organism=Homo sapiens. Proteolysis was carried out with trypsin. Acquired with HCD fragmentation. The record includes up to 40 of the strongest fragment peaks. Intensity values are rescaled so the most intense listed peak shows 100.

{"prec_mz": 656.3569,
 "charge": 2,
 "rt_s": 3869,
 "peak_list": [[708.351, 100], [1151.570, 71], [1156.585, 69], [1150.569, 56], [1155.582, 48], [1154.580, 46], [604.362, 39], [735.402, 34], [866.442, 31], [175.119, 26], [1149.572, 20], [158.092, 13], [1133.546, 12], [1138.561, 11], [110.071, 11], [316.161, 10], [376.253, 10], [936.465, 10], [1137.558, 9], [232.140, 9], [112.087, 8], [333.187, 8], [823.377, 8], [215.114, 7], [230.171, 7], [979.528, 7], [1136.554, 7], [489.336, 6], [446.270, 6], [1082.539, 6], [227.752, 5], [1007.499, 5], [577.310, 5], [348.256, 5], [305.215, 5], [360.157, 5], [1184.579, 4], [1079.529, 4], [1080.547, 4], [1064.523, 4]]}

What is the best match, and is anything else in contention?
[+304.2071]-ALDMMLTGR
Match probability: 99%
Alternative assignments: -

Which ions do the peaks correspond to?
112.09 (imm. R-NH3), 158.09 (y1-NH3), 175.12 (y1), 215.11 (y2-NH3), 232.14 (y2), 305.22 (whole tag), 316.16 (y3-NH3), 333.19 (y3), 348.26 (a1), 360.16 (int LDM), 376.25 (b1), 446.27 (y4), 489.34 (b2), 577.31 (y5), 604.36 (b3), 708.35 (y6), 735.40 (b4), 823.38 (y7), 866.44 (b5), 936.47 (y8), 979.53 (b6)

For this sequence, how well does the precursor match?
Against the calculated m/z of 656.3578, the error is -1.4 ppm.

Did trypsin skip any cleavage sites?
Count: 0.